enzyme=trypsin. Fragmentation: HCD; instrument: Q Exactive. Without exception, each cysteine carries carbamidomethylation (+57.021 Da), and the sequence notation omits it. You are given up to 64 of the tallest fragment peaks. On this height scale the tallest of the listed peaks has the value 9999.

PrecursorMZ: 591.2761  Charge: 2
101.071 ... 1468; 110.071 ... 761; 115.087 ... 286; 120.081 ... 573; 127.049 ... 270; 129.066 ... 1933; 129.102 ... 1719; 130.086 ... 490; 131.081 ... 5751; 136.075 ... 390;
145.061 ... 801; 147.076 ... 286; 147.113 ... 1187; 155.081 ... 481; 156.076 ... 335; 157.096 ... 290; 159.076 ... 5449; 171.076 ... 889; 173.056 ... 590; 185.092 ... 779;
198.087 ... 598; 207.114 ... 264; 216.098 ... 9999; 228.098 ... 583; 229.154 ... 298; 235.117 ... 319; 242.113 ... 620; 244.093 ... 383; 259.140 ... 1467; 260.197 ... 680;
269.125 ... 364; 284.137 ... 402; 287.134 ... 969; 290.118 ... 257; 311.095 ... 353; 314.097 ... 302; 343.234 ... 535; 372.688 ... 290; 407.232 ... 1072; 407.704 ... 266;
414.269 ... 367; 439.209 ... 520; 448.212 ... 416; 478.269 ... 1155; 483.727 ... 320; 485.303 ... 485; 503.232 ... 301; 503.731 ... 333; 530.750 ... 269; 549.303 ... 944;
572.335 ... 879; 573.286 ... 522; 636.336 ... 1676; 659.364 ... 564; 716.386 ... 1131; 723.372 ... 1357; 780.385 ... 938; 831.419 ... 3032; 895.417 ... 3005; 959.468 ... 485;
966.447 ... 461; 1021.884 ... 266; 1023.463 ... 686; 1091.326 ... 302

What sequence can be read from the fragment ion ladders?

The neutral mass calculated from the precursor m/z 591.2761 and charge 2+ is 1180.538 Da.

y-ion ladder, read starting at the C-terminus, from H2O plus a proton (19.018):
y1 147.113: +128.095 = K
y2 260.197: +113.084 = L/I
y3 407.232: +147.035 = M(+15.99)
y4 478.269: +71.037 = A
y5 549.303: +71.034 = A
y6 636.336: +87.033 = S
y7 723.372: +87.036 = S
y8 780.385: +57.013 = G
y9 895.417: +115.032 = possibly D
y10 966.447: +71.030 = A
y11 1023.463: +57.016 = G
Whole peptide (MH+) minus the last y ion: 158.08 = a gap that could be A + S, or G + T

b ladder, read from the N-terminal end, beginning with a proton (1.007):
b2 159.076: +158.069 = a gap that could be A + S, or G + T
b3 216.098: +57.022 = G
b4 287.134: +71.036 = A

Putting the steps together: {158.069}GA{115.032}GSSAAM[Oxidation]LK. This is not a full sequence. I and L are not distinguished.

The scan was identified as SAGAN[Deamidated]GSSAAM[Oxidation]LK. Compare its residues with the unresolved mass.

158.069: SA, 158.069 by calculation
115.032: N[Deamidated], 115.027 by calculation
Calculated mass 1180.539 Da; observed 1180.538 Da.

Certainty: 99%
Ion assignments: 101.07 is int AG-CO, 127.05 is int GS-H2O, 129.07 is int AG, 129.10 is y1-H2O, 130.09 is y1-NH3, 131.08 is a2, 145.06 is int GS, 147.11 is y1, 159.08 is b2, 173.06 is int N[Deamidated]G, 198.09 is b3-H2O, 216.10 is b3, 244.09 is int GAN[Deamidated], 259.14 is a4, 260.20 is y2, 269.13 is b4-H2O, 287.13 is b4, 290.12 is int AAM[Oxidation], 343.23 is y3-CH4SO, 407.23 is y3, 414.27 is y4-CH4SO, 439.21 is y9-H2O++, 448.21 is y9++, 478.27 is y4, 483.73 is y10++, 503.23 is y11-H2O++, 503.73 is y11-NH3++, 549.30 is y5, 572.34 is y6-CH4SO, 636.34 is y6, 723.37 is y7, 780.39 is y8, 831.42 is y9-CH4SO, 895.42 is y9, 966.45 is y10, 1023.46 is y11